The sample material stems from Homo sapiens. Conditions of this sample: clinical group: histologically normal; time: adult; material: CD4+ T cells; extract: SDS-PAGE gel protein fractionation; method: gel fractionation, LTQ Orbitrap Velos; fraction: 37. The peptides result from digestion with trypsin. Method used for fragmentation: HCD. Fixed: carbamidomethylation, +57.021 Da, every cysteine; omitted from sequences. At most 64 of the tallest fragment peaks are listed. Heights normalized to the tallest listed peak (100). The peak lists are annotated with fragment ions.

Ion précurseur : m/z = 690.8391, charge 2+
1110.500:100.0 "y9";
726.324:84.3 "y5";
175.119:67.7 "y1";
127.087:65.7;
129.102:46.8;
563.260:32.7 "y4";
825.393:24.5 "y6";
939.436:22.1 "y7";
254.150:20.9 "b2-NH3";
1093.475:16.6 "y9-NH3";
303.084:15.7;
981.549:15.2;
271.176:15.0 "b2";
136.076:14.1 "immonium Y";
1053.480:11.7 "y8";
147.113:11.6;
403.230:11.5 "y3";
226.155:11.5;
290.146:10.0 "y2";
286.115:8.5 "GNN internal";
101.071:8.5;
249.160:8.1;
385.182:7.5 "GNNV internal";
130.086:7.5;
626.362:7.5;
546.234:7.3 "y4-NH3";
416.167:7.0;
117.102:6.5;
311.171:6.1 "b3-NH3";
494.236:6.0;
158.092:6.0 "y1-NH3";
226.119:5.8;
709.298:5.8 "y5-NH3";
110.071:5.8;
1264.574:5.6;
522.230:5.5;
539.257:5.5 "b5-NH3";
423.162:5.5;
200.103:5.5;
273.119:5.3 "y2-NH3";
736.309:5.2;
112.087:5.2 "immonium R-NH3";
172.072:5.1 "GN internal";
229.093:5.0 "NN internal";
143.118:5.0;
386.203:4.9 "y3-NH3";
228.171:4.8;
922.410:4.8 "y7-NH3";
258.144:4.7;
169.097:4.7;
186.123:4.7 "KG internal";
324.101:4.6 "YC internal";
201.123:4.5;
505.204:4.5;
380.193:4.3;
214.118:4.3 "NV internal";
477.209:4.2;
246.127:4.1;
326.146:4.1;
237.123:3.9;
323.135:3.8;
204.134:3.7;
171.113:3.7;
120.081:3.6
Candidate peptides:
  [+43.0058]-VKGNNVYCLDR: 0.98
Mods: carbamylation on the N-terminus
Calculated mass: 1379.6616 Da
Error: +1.5 ppm
Backbone bonds with an ion: 9 of 10
Precursor neutral mass: 1379.664 Da
Order taken from the database: V1-K2